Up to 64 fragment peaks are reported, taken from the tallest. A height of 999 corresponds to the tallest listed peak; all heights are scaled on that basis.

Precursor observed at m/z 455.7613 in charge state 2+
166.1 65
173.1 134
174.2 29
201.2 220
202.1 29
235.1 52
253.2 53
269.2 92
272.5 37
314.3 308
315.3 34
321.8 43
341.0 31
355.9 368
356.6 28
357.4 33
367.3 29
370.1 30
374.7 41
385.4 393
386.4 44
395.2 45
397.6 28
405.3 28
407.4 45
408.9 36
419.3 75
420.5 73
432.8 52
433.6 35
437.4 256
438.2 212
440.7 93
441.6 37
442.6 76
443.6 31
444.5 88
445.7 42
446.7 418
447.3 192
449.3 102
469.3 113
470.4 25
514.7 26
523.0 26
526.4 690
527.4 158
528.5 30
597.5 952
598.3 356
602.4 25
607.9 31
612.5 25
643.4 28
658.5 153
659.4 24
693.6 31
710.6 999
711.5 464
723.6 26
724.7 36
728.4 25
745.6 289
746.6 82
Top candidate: SLIAGFFR (very high, 99%)
PTMs: none | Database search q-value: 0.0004 | Measured neutral mass: 909.508 Da
Fragment ions: {"y6": 710.6, "y5": 597.5, "y4": 526.4, "y6 iso1": 711.5, "parent-H2O^2+": 446.7, "b4": 385.4, "y6^2+": 355.9, "y5 iso1": 598.3, "b3": 314.3, "b2": 201.2, "y4 iso1": 527.4, "a2": 173.1, "y3": 469.3, "b4 iso1": 386.4, "a4": 357.4, "b4-H2O": 367.3, "y3 iso1": 470.4}

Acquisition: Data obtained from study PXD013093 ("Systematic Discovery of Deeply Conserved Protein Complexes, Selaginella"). The biological source of the sample is Selaginella moellendorffii. Conditions of this sample: run type: fraction series; material: green tissue; extract: native protein extract, size exclusion chromatography; fraction: SEC fraction 06. Proteins were cut into peptides with trypsin. Instrument = Orbitrap Fusion Lumos. Expect fragment mass errors of up to 0.5 m/z.